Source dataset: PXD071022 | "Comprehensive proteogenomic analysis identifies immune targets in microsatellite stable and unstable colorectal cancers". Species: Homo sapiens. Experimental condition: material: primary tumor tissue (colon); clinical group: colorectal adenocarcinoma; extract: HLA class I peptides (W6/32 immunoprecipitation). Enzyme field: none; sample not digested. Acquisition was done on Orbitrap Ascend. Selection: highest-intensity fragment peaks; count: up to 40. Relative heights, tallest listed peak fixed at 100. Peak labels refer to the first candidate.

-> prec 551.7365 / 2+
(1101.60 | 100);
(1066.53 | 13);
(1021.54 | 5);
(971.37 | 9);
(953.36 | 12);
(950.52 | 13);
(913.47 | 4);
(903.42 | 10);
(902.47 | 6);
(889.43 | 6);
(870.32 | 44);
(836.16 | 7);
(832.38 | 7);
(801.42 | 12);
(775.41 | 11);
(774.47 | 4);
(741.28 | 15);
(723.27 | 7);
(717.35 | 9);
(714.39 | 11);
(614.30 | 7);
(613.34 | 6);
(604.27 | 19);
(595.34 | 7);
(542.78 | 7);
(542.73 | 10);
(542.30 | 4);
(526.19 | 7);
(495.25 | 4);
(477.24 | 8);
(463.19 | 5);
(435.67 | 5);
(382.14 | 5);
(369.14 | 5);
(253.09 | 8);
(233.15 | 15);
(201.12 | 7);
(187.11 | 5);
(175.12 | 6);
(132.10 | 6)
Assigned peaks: 132.10 -> y1, 233.15 -> y2, 253.09 -> b2, 382.14 -> b3, 526.19 -> b5, 741.28 -> b7, 870.32 -> b8, 435.67 -> b8(2+), 971.37 -> b9, 723.27 -> b7-H2O, 953.36 -> b9-H2O, 542.73 -> prec-H2O(2+)
Candidate: DHEGSSQETI (99%)
Modifications: none
Chemical formula: C43H67N13O21
Monoisotopic mass: 1101.4574 Da
Precursor error: +0.9 ppm
Matched intensity: 32%
Bond coverage: 6 of 9
Neutral mass: 1101.458 Da
Probable second peptide in the scan: EAADLGNEER, 2+, precursor 552.25. Ions: 175.12 -> y1, 604.27 -> y5, 717.35 -> y6, 832.38 -> y7, 903.42 -> y8